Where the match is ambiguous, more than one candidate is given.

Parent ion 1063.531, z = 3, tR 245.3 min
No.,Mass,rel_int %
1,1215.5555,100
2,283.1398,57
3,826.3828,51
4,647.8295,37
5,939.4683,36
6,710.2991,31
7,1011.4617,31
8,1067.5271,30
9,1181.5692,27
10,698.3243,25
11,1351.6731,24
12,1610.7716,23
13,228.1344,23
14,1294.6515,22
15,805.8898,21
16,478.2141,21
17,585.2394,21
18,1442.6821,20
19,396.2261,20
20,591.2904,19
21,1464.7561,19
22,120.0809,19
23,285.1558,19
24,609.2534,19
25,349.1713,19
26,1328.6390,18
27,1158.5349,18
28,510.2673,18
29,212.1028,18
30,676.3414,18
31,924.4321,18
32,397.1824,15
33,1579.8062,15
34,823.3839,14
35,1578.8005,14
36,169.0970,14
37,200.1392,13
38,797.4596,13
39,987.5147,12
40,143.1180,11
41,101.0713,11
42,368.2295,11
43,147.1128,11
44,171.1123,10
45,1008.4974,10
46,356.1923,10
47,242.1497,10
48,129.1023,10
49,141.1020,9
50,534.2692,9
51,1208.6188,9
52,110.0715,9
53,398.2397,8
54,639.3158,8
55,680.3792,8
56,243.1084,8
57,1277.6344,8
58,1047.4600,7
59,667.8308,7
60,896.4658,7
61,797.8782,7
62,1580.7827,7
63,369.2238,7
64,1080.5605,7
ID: (+43.01)-FQEHLQLQNLGINPANIGFSTLTMESDK
Confidence in the match: 99%
Mods: carbamylation on the N-terminus
Formula: C139H218N38O46S
Calculated mass: 3187.5608 Da
Source protein: Clathrin heavy chain 1 (CLTC, Q00610)
Taxon: Homo sapiens
Residues the ladder does not order: F1-H4, P14-A15, S26-D27
Marked peaks: 147.11: y1 +K, 349.17: y3 +SD, 478.21: y4 +E, 609.25: y5 +M, 710.30: y6 +T, 823.38: y7 +L, 924.43: y8 +T, 1011.46: y9 +S, 1158.53: y10 +F, 1215.56: y11 +G, 1328.64: y12 +I, 1442.68: y13 +N, 1610.77: y15 +PA, 805.89: y15 2+, 585.24: b4, 698.32: b5 +L, 826.38: b6 +Q, 939.47: b7 +L, 1067.53: b8 +Q, 534.27: b8 2+, 1181.57: b9 +N, 591.29: b9 2+, 1294.65: b10 +L, 647.83: b10 2+, 1351.67: b11 +G, 676.34: b11 2+, 1464.76: b12 +I, 1578.80: b13 +N, 987.51: b17 2+, 129.10: y1-H2O, 1277.63: b10-NH3, 639.32: b10-NH3 2+, 667.83: b11-NH3 2+, 1080.56: b19-H2O 2+, 141.10: internal-PA-CO, 143.12: internal-LG-CO, 169.10: internal-PA, 171.11: internal-LG, 200.14: internal-NL-CO, 212.10: internal-NP, 228.13: internal-NL, 242.15: internal-LQ, 243.11: internal-QN, 283.14: internal-NPA, 285.16: internal-NLG, 356.19: internal-LQN, 396.23: internal-INPA, 397.18: internal-NPAN, 398.24: internal-NLGI, 101.07: Imm-Q, 110.07: Imm-H, 120.08: Imm-F, 1579.81: b13 13C

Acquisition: The sample was obtained from Homo sapiens. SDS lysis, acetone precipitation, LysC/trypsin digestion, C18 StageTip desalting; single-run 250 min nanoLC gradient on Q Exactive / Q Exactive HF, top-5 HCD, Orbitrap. Recorded for this sample: material: cell line; strain: KURAMOCHI. Protease for the digest: trypsin. Dissociation method: HCD.